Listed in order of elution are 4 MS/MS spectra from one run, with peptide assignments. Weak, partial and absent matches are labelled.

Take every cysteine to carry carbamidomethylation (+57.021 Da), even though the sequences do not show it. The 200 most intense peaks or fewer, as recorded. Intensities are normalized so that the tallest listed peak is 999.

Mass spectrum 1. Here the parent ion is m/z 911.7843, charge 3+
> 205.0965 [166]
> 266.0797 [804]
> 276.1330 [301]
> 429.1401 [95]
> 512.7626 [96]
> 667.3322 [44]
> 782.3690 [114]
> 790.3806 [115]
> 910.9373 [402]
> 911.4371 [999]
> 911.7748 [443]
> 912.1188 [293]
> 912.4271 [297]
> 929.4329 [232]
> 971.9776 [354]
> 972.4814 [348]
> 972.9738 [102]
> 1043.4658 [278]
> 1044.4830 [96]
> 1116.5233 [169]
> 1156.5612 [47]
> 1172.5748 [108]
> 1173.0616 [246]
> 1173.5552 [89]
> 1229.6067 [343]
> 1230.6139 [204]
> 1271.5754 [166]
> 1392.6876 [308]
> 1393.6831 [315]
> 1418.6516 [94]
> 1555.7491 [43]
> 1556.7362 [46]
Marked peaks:
667.3322	y5
782.3690	y6 +D
929.4329	y7 +F
1043.4658	y8 +N
1156.5612	y9 +I
1271.5754	y10 +D
1418.6516	y11 +F
971.9776	y16^2+
1172.5748	y19^2+ +TYH
205.0965	b2 +FG
276.1330	b3 +A
790.3806	b7
972.4814	y16^2+ 13C
Peptide: FGAITYHPVAEKFDINFDESYIR isolated at M+1
Reliability: very high
Other contenders: none in contention
Intensity explained: 31%
Cleavages seen: 11 of 22

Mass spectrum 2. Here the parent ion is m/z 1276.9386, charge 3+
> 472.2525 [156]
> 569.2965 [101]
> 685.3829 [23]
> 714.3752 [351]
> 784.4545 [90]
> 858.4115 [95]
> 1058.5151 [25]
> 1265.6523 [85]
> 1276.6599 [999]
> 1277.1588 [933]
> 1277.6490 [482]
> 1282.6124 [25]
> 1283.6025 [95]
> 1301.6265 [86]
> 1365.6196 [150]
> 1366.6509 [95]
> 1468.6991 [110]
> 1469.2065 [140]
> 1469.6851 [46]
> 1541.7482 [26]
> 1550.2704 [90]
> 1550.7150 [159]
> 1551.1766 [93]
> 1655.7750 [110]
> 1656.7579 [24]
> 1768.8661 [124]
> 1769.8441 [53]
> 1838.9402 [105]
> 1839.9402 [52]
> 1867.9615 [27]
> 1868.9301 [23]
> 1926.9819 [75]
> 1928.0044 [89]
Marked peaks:
472.2525	y4
858.4115	y7 +AWE
1058.5151	y9 +SI
1301.6265	y11 +GW
1926.9819	y17
1550.7150	y27^2+
1283.6025	y11-H2O
1655.7750	y29-NH3^2+
Peptide: LEAGMNLYGQDIDEDHTPLTSNLGWSIAWEPAER
Reliability: very low
Other contenders: LEAGMNLYGQDIDENHTPLTSNLGWSIAWEPAER isolated at M+1 - very low
More than one peptide fits the precursor and some of the fragments.

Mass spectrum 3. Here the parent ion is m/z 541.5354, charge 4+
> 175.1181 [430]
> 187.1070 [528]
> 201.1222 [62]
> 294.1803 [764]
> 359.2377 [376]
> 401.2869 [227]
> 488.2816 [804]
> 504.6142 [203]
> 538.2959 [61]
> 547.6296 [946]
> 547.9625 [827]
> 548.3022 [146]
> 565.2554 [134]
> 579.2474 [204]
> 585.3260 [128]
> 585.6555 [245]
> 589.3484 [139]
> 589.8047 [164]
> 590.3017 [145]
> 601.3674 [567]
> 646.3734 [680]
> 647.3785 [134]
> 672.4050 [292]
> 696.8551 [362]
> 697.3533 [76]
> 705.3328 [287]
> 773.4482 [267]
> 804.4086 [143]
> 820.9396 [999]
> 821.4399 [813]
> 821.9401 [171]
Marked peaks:
175.1181	y1 +R
359.2377	y3 +AL
488.2816	y4 +E
601.3674	y5 +L
672.4050	y6 +A
773.4482	y7 +T
705.3328	b6
804.4086	b7 +V
Peptide: VAHFSYVEEIDVTALEALR isolated at M+1
Reliability: high
Other contenders: none in contention
Intensity explained: 28%
Cleavages seen: 8 of 18

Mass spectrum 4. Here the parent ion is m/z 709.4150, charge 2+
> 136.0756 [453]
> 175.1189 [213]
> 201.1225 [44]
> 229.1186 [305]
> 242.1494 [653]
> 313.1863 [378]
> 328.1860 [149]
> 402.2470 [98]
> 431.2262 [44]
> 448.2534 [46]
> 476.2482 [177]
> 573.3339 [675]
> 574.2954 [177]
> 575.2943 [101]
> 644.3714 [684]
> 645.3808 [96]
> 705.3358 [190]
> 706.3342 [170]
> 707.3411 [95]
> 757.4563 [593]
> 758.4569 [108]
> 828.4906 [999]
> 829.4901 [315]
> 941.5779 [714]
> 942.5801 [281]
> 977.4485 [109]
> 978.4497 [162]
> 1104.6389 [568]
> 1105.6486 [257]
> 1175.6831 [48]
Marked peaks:
175.1189	y1 +R
573.3339	y5
644.3714	y6 +A
757.4563	y7 +L
828.4906	y8 +A
941.5779	y9 +L
1104.6389	y10 +Y
1175.6831	y11 +A
242.1494	b3 +GAL
313.1863	b4 +A
476.2482	b5 +Y
448.2534	a5
136.0756	imm(Y)
645.3808	y6 13C
758.4569	y7 13C
829.4901	y8 13C
942.5801	y9 13C
1105.6486	y10 13C
Peptide: GALAYLALAGELVR isolated at M+1
Reliability: very high
Other contenders: none in contention
Intensity explained: 82%
Cleavages seen: 8 of 13

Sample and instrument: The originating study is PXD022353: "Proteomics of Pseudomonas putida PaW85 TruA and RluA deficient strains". Sample origin: Pseudomonas putida KT2440. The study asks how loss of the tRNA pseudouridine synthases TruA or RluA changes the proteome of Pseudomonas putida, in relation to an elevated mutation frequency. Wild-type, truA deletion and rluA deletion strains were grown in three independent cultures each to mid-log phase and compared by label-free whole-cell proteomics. Conditions of this sample: strain: PaW85 (KT2440 isogenic); material: whole cells; genotype: wild type; medium: M9 glucose + casamino acids; time: mid-log phase. Peptides were generated by digestion with trypsin. Spectrometer: LTQ Orbitrap XL.